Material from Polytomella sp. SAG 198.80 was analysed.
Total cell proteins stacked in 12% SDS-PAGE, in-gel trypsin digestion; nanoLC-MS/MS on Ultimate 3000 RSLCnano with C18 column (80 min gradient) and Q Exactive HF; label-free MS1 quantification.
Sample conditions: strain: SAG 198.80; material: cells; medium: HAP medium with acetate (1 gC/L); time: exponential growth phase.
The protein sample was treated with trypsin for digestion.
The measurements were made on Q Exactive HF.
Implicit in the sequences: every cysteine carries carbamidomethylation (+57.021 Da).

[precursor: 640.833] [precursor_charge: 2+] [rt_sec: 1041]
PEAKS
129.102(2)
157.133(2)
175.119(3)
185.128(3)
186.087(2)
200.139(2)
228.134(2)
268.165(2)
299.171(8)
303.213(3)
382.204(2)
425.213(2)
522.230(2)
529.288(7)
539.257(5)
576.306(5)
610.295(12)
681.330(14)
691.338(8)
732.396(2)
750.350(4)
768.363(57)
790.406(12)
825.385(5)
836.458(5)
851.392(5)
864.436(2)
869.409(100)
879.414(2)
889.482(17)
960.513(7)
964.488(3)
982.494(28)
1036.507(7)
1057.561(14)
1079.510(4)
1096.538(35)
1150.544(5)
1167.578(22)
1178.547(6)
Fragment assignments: y1 +R 175.119, y3 +SY 425.213, y4 +N 539.257, y5 +A 610.295, y6 +A 681.330, y7 +S 768.363, y8 +T 869.409, y9 +L 982.494, y10 +N 1096.538, y11 +A 1167.578, b2 +IA 185.128, b3 +N 299.171, y4-17 522.230, y7-18 750.350, y8-18 851.392, y9-18 964.488, y10-17 1079.510, y11-17 1150.544, a2 157.133, int. AN 186.087, int. NL-28 200.139, int. NL 228.134
Proposed peptides: {"IANLTSAANSYR": "99%"}
Molecular formula: C54H89N17O19
Explained intensity: 75%
Bonds covered: 10 of 11
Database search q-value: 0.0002